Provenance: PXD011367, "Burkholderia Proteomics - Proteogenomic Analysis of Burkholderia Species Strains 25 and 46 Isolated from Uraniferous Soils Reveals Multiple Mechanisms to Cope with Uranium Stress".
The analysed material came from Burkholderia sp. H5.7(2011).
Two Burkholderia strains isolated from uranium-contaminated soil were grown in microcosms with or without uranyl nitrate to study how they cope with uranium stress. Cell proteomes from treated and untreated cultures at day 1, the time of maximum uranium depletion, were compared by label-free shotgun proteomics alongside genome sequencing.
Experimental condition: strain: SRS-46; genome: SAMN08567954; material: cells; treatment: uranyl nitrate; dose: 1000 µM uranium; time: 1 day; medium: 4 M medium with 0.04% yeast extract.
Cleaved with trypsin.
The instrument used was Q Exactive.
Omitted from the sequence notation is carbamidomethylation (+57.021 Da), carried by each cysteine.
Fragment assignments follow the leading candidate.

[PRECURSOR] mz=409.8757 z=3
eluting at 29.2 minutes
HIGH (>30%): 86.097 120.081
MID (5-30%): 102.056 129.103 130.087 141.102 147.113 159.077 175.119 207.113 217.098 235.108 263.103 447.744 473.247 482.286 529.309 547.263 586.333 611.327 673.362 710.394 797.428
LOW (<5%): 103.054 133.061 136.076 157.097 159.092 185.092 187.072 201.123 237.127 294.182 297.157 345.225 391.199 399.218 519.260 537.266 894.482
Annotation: 175.119 is y1, 345.225 is y3, 482.286 is y4, 611.327 is y5, 710.394 is y6, 797.428 is y7, 399.218 is y7 2+, 894.482 is y8, 447.744 is y8 2+, 263.103 is b2, 235.108 is a2, 157.097 is int PS-CO, 159.077 is int DA-CO, 185.092 is int PS, 187.072 is int DA, 102.056 is E immonium, 120.081 is F immonium
Possible identities:
1) FDAPSVEHAVR [0.99]
Modified residues: none | Chemical formula: C54H82N16O17 | Calculated mass: 1226.6044 Da | Explained intensity: 54% | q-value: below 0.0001 | Residues the ladder does not order: F1-D2, A9-V10